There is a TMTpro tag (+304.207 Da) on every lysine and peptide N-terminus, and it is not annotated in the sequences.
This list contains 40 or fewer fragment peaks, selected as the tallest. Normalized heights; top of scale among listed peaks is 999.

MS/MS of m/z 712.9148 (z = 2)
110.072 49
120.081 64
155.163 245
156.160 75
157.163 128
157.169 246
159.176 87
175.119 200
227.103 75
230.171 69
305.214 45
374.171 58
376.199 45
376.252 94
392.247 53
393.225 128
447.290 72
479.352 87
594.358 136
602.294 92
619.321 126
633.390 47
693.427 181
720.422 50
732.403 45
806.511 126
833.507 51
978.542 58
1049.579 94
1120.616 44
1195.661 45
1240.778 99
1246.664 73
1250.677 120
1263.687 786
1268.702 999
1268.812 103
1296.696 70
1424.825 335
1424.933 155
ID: AAFVLPEFAR
Estimated probability: 0.99
Lower-ranked matches: -
Modifications: only the fixed ones; Formula: C62[13C]7H106N14[15N]2O16; Calculated monoisotopic mass: 1423.8148 Da; Bond coverage: 7 of 9; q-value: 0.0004; Measured neutral mass: 1423.815 Da; Order not fixed by the main ion series: P6-E7, F8-A9
Peak identities: 175.12: y(1) | 393.23: y(3) | 619.32: y(5) | 732.40: y(6) | 978.54: y(8) | 1049.58: y(9) | 376.25: b(1) | 447.29: b(2) | 594.36: b(3) | 693.43: b(4) | 806.51: b(5) | 376.20: y(3)-NH3 | 602.29: y(5)-NH3 | 1424.83: precursor | 374.17: PEF internal | 120.08: immonium F | 305.21: intact tag

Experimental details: Sample organism: Homo sapiens. Digested with trypsin. These spectra were measured on Q Exactive HF-X. Charge deconvolution was applied to those fragments whose charge was readable.